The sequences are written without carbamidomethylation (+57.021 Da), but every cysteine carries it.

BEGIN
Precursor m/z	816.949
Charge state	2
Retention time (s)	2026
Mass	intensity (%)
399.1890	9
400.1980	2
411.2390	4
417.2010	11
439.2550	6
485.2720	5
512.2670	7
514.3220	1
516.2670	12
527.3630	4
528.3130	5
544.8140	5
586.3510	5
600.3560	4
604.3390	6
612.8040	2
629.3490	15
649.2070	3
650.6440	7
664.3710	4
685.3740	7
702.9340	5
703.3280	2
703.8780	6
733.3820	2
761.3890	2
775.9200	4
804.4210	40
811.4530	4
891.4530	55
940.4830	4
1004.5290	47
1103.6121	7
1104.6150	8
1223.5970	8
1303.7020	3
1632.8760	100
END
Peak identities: 399.1890 = b4-H2O; 417.2010 = b4; 512.2670 = b5-H2O; 604.3390 = y5; 629.3490 = b6; 733.3820 = y6; 804.4210 = y7; 811.4530 = b8-H2O; 891.4530 = y8; 1004.5290 = y9; 1103.6121 = y10; 1104.6150 = y10 isotope; 1303.7020 = y12; 1632.8760 = p
Suggested sequence: LDTSLVISAEETAKR (almost certain, 99%)
Mods: none; Calculated monoisotopic mass: 1631.8730 Da; Source protein: Glutamate--tRNA ligase (gltX, A5FL73); Position in protein: 139-153; Protein's organism: Flavobacterium johnsoniae; Neutral mass: 1631.883 Da; Order taken from the database: L1-T3, E11-R15

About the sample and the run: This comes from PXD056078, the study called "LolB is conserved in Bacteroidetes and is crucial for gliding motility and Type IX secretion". Biological source: Flavobacterium johnsoniae. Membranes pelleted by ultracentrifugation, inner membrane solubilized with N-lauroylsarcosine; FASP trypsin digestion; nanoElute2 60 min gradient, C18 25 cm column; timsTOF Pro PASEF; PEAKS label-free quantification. Proteins were subjected to digestion with trypsin. The mass spectrometer was timsTOF Pro.